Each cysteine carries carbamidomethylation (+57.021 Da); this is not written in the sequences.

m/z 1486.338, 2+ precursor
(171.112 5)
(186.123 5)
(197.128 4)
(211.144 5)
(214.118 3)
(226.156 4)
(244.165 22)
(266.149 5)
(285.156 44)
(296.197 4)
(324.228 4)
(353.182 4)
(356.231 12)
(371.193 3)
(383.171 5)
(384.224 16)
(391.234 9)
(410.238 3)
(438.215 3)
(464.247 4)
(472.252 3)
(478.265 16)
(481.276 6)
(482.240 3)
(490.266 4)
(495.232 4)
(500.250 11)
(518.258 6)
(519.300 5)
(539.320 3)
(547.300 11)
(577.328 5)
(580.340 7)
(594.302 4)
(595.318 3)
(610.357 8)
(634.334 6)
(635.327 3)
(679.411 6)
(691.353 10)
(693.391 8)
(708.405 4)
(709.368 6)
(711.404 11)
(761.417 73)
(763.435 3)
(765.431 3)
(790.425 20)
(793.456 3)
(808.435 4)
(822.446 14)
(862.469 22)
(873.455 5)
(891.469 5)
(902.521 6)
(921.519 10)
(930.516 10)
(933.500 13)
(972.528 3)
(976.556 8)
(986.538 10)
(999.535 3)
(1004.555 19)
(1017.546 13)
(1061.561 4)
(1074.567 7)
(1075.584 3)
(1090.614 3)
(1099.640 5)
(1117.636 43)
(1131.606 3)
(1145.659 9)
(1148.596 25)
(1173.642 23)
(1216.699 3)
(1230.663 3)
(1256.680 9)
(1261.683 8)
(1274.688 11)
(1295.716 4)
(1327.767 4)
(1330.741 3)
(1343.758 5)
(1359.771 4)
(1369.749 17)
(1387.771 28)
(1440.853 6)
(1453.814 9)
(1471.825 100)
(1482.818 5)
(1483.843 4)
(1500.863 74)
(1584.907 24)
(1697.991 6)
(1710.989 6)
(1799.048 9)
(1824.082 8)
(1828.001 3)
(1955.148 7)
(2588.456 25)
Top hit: AVNVPVVGGHSGVTIIPLISQATPSVSFPK
Match confidence: 0.99
Elemental formula: C136H223N35O39
Calculated monoisotopic mass: 2970.6542 Da
Bonds covered: 24 of 29
From protein: Malate dehydrogenase (g.17591, A0A1B6F1E5)
Order taken from the database: A1-V2, P17-L18, P24-S25, P29-K30
Peak identities:
y2+ 244.165
y3+ 391.234
y4+ 478.265
y5+ 577.328
y7+ 761.417
y8+ 862.469
y9+ 933.500
y10+ 1061.561
y11+ 1148.596
y12+ 1261.683
y14+ 1471.825
y15+ 1584.907
y16+ 1697.991
y17+ 1799.048
y19+ 1955.148
y26+ 2588.456
b2+ 171.112
b3+ 285.156
b4+ 384.224
b5+ 481.276
b6+ 580.340
b7+ 679.411
b9+ 793.456
b10+ 930.516
b11+ 1017.546
b12+ 1074.567
b13+ 1173.642
b14+ 1274.688
b15+ 1387.771
b16+ 1500.863
b18+ 1710.989
b19+ 1824.082
y2-H2O+ 226.156
y14-H2O+ 1453.814
b5-NH3+ 464.247
b11-H2O+ 999.535
b14-H2O+ 1256.680
b15-H2O+ 1369.749
b16-NH3+ 1483.843
b24-H2O++ 1145.659
a4+ 356.231
a10+ 902.521
a15+ 1359.771
internal-VN-CO 186.123
internal-VP 197.128
internal-IP 211.144
internal-VN 214.118
internal-VPV 296.197
internal-IIP 324.228
internal-PSVS 371.193
internal-VNVP 410.238
internal-PSVSF 518.258
internal-PLISQ 539.320
internal-PVVGGH 547.300
internal-PLISQA 610.357

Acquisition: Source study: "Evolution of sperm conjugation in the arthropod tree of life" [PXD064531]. The sample: organism: Cuerna striata; material: spermatostyles (pooled from several males); extract: SDS-PAGE gel slice, in-gel tryptic digest; fraction: gel slice 4. Enzyme used for proteolysis: trypsin. MS instrument: Orbitrap Fusion Lumos.